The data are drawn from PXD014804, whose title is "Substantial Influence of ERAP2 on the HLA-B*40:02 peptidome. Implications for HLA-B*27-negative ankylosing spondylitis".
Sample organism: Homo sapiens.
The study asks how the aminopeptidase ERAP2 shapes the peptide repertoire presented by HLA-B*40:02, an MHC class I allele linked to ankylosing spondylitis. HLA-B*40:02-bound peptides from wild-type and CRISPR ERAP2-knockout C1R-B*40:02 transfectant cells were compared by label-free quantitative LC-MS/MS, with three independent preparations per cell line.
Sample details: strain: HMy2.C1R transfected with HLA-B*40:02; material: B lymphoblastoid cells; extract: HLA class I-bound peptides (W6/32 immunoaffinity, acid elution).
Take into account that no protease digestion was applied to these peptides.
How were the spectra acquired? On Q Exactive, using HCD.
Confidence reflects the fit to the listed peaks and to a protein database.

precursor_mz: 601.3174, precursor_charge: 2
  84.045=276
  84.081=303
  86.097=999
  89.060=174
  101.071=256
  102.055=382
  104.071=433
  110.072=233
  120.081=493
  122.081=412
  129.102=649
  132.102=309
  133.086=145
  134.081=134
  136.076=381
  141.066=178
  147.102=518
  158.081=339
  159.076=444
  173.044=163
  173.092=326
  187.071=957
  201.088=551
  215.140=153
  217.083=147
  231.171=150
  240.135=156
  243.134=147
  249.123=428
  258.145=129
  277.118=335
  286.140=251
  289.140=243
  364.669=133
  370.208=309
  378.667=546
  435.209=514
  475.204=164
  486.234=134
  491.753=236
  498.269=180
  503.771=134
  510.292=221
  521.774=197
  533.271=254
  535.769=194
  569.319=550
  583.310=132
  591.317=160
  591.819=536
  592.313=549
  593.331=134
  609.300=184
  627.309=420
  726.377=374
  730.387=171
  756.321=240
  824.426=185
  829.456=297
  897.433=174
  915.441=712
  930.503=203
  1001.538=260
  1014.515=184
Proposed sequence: FEQKYKM(ox)VL
How sure: secure
Close rivals: none
Mods: oxidation on M7
Formula: C56H88N12O15S
Organism: Homo sapiens
Measured neutral mass: 1200.620 Da
Stretches of unproven order: F1-E2, Q3-K4, Y5-K6
Annotated peaks: 86.097 imm L/I; 569.319 precursor-CH4SO²⁺; 592.313 precursor-H2O²⁺; 120.081 imm F; 249.123 a2; 102.055 imm E; 136.076 imm Y; 277.118 b2; 132.102 y1; 84.081 imm K-NH3; 84.045 imm E-H2O; 101.071 imm Q; 533.271 b4; 535.769 b8²⁺; 824.426 b6; 231.171 y2; 486.234 b7²⁺